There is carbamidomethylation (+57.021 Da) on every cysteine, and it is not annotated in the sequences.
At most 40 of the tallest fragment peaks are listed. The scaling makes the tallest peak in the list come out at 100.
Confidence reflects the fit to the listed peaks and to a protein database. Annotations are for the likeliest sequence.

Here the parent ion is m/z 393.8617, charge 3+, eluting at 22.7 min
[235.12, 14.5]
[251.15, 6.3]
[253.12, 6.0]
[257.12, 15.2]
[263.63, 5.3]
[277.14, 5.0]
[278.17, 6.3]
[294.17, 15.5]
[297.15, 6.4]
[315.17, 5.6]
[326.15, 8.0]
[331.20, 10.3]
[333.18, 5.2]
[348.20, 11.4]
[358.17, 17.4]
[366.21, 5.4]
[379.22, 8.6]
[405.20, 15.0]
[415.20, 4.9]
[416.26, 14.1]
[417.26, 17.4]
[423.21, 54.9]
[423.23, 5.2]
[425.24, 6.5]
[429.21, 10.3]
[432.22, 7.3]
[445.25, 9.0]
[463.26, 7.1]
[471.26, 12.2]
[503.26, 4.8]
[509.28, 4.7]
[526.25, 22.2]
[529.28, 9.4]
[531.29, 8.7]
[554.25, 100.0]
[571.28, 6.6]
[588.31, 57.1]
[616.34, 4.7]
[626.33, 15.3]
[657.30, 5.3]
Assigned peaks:
432.22 → y3
529.28 → y4
626.33 → y5
294.17 → b2
423.21 → b3
554.25 → b4
326.15 → b5^2
277.14 → b2-NH3
405.20 → b3-H2O
526.25 → a4
235.12 → internal PH
251.15 → internal HI
348.20 → internal PHI
445.25 → internal PPHI
Call: RHEMPPHIY
Chance of being right: 0.99
Chemical formula: C53H78N16O13S | Calculated monoisotopic mass: 1178.5655 Da | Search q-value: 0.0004 | Cleavage: one end was not made by the enzyme

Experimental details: Material from Homo sapiens was analysed. The sample: strain: FreeStyle 293-F; material: cells; treatment: glucagon (1-29); dose: 1 µM; time: 10 min. Enzyme: trypsin.